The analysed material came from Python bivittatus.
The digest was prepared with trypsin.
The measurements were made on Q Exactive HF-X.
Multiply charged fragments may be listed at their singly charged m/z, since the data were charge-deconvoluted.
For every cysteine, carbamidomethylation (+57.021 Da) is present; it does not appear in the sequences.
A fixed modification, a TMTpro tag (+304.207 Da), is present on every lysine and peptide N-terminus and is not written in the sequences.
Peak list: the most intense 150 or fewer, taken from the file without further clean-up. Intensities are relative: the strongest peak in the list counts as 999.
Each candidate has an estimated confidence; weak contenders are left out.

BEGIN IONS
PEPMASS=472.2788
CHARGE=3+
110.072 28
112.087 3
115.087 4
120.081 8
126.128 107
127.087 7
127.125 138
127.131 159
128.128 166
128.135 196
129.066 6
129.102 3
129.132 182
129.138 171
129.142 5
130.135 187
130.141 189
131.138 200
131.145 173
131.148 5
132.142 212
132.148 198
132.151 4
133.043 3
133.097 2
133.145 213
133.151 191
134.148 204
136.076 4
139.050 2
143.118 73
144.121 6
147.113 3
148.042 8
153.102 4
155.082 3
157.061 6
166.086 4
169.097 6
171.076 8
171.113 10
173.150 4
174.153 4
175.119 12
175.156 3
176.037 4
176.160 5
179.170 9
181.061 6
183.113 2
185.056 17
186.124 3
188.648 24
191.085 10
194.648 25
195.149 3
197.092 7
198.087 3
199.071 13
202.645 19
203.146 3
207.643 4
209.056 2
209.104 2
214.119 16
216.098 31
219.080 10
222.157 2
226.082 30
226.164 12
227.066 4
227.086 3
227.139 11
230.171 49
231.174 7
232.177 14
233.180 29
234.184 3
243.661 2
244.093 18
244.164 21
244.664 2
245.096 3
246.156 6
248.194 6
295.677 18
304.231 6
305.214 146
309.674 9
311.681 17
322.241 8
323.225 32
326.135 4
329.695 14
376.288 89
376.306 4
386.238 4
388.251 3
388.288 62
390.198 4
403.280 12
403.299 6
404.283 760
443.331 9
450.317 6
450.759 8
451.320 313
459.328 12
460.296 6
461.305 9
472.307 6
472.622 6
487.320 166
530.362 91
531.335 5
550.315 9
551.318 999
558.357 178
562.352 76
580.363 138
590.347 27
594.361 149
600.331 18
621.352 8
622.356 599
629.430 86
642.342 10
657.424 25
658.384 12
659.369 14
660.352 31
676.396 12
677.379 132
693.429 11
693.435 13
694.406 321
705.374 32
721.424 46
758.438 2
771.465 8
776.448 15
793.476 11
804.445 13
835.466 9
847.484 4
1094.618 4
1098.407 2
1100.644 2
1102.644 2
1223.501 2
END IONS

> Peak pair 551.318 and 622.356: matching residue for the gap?
Gap: 71.038 | Match: alanine (A) | Residue mass: 71.037

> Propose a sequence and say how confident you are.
{"VM[+15.9949]AVNEK": "confident, 99%"}

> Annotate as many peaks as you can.
mz,ion
451.320,y1
226.164,y1^2
580.363,y2
694.406,y3
793.476,y4
404.283,b1
551.318,b2
622.356,b3
721.424,b4
835.466,b5
562.352,y2-H2O
676.396,y3-H2O
677.379,y3-NH3
776.448,y4-NH3
847.484,y5-NH3
487.320,b2-CH4SO
558.357,b3-CH4SO
657.424,b4-CH4SO
771.465,b5-CH4SO
376.288,a1
594.361,a3
693.429,a4
143.118,int. AV-CO
171.113,int. AV
186.124,int. VN-CO
191.085,int. M[+15.9949]A-CO
214.119,int. VN
216.098,int. NE-CO
219.080,int. M[+15.9949]A
226.082,int. NE-H2O
244.093,int. NE
305.214,tag ion
126.128,reporter ion
127.125,reporter ion
127.131,reporter ion
128.128,reporter ion
128.135,reporter ion
129.132,reporter ion
129.138,reporter ion
129.142,reporter ion
130.135,reporter ion
130.141,reporter ion
131.138,reporter ion
131.145,reporter ion
131.148,reporter ion
132.142,reporter ion
132.148,reporter ion
132.151,reporter ion
133.145,reporter ion
133.151,reporter ion
134.148,reporter ion
144.121,int. AV-CO isotope
227.086,int. NE-H2O isotope
245.096,int. NE isotope

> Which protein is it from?
Titin (TTN, A0A9F5I8Y1), residues 22497 to 22503.

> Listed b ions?
b1, b2, b3, b4 and b5.

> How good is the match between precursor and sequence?
A theoretical m/z of 472.2788 puts the error at -0.1 ppm.

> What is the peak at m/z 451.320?
It is y1 at m/z 451.320: the last residue (K), charge 1+.